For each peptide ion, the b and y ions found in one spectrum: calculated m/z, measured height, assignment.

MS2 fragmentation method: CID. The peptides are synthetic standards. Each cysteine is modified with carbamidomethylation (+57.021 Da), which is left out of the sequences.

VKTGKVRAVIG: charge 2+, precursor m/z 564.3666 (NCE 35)
189.123	1	y2+
228.171	12	b2+
257.671	3	b5++
329.218	3	b3+
359.229	1	y4+
385.256	2	b7++
386.240	3	b4+
400.261	1	y8++
420.774	5	b8++
450.785	22	y9++
470.309	27	b9++
514.335	19	b5+
515.330	16	y5+
526.851	100	b10++
613.403	5	b6+
614.398	14	y6+
742.493	5	y7+
769.504	3	b7+
799.515	22	y8+
840.541	1	b8+
900.562	59	y9+
939.610	6	b9+

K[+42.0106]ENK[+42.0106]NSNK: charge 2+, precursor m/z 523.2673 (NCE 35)
261.156	12	y2+
292.656	1	b4++
300.155	41	b2+
316.672	1	y5++
348.188	33	y3+
373.693	4	y6++
393.193	12	b6++
414.198	19	b3+
438.215	4	y7++
450.215	18	b7++
462.231	35	y4+
584.304	52	b4+
632.336	28	y5+
698.347	43	b5+
746.379	100	y6+
785.379	11	b6+
875.422	13	y7+
899.422	14	b7+

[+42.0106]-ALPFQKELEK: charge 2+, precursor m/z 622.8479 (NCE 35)
227.139	1	b2+
276.155	1	y2+
389.239	3	y3+
461.256	3	y7++
509.782	100	y8++
518.282	3	y4+
566.324	21	y9++
646.377	4	y5+
774.436	6	y6+
856.456	4	b7+
921.504	5	y7+
969.540	2	b8+
1018.557	23	y8+
1098.583	2	b9+

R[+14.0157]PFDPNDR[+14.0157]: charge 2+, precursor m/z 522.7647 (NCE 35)
189.135	18	y1+
265.640	10	b4++
268.177	9	b2+
415.245	3	b3+
428.701	1	b7++
437.706	3	y7++
515.257	100	y4+
530.272	71	b4+
630.284	2	y5+
741.368	1	b6+
777.353	8	y6+
856.395	31	b7+
874.405	11	y7+

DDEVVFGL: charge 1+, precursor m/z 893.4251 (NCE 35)
360.104	6	b3+
435.260	11	y4+
459.172	23	b4+
534.329	3	y5+
558.241	64	b5+
663.371	3	y6+
705.309	100	b6+
762.330	47	b7+
778.398	2	y7+

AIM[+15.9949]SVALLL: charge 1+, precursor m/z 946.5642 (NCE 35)
518.264	2	b5+
589.301	7	b6+
702.385	41	b7+
762.443	1	y7+
815.470	100	b8+

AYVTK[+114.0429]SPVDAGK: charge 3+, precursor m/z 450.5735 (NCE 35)
235.108	27	b2+
275.171	4	y3+
293.663	15	y6++
334.176	9	b3+
337.179	8	y7++
339.184	3	b5++
382.701	8	b6++
390.198	7	y4+
431.227	6	b7++
435.224	8	b4+
458.248	10	y8++
480.761	1	b8++
489.267	4	y5+
508.772	59	y9++
538.275	2	b9++
558.306	100	y10++
573.793	1	b10++
586.320	27	y6+
639.838	3	y11++
673.352	8	y7+
677.362	3	b5+
764.394	4	b6+

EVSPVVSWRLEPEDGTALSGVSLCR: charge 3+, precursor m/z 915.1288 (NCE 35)
316.150	2	b3+
335.150	2	y2+
413.203	1	b4+
448.234	6	y3+
512.271	2	b5+
520.780	1	b9++
532.282	1	y10++
535.266	27	y4+
560.793	2	y11++
577.322	2	b10++
611.340	8	b6+
618.306	4	y12++
634.334	10	y5+
641.843	5	b11++
682.827	5	y13++
690.370	4	b12++
691.356	38	y6+
698.372	7	b7+
731.354	100	y14++
754.891	5	b13++
778.388	47	y7+
795.875	7	y15++
812.404	7	b14++
840.915	7	b15++
852.417	8	y16++
884.451	9	b8+
891.472	41	y8+
926.957	6	b17++
930.468	12	y17++
962.509	18	y9+
983.499	21	b18++
1023.507	14	y18++
1027.016	17	b19++
1040.552	5	b9+
1055.526	10	b20++
1063.556	8	y10+
1067.023	48	y19++
1105.060	24	b21++
1116.557	27	y20++
1120.578	12	y11+
1148.576	10	b22++
1153.636	4	b10+
1166.092	3	y21++
1205.118	4	b23++
1214.618	42	y22++
1235.605	7	y12+
1258.134	35	y23++
1282.679	29	b11+
1285.134	11	b24++
1307.668	2	y24++
1461.700	10	y14+
1590.743	1	y15+

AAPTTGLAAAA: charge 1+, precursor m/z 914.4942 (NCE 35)
473.272	1	y6+
574.320	3	y7+
612.335	11	b7+
683.372	26	b8+
754.409	56	b9+
772.420	34	y9+
825.446	100	b10+